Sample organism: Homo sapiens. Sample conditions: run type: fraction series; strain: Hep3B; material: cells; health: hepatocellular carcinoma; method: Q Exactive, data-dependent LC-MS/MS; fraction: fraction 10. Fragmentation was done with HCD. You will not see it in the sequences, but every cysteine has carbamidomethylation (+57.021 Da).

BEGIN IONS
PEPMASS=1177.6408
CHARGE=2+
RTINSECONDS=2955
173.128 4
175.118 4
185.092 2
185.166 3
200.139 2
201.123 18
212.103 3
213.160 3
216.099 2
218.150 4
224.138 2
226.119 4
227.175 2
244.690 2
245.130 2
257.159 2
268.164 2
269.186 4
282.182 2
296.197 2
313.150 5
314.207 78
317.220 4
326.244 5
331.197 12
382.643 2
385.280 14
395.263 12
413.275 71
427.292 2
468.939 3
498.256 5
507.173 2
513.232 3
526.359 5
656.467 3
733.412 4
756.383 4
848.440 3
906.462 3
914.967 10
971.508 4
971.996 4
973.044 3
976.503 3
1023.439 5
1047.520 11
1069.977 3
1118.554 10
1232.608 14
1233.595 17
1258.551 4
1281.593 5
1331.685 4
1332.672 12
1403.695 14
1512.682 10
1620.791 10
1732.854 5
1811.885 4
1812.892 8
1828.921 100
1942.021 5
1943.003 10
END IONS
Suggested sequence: SLLVIPNTLAVN(deam)AAQDSTDLVAK
Est. probability: 99%
Elemental formula: C103H176N26O36; Protein match: T-complex protein 1 subunit alpha (TCP1, P17987); Residues: 444-466; Protein's organism: Homo sapiens; Precursor neutral mass: 2353.267 Da
Annotated peaks:
173.128 → a2
185.166 → int LV-28
200.139 → y2-18
201.123 → b2
212.103 → int PN
213.160 → int LV
216.099 → int NT
218.150 → y2
227.175 → int LL
296.197 → b3-18
313.150 → int PNT
314.207 → b3
317.220 → y3
326.244 → int LLV
385.280 → a4
395.263 → b4-18
413.275 → b4
526.359 → b5
733.412 → y7
848.440 → y8
906.462 → y18-17(2+)
914.967 → y18(2+)
971.508 → y19(2+)
976.503 → y9
1047.520 → y10
1118.554 → y11
1233.595 → y12
1332.672 → y13
1403.695 → y14
1811.885 → y18-17
1812.892 → y18-17 13C
1828.921 → y18
1942.021 → y19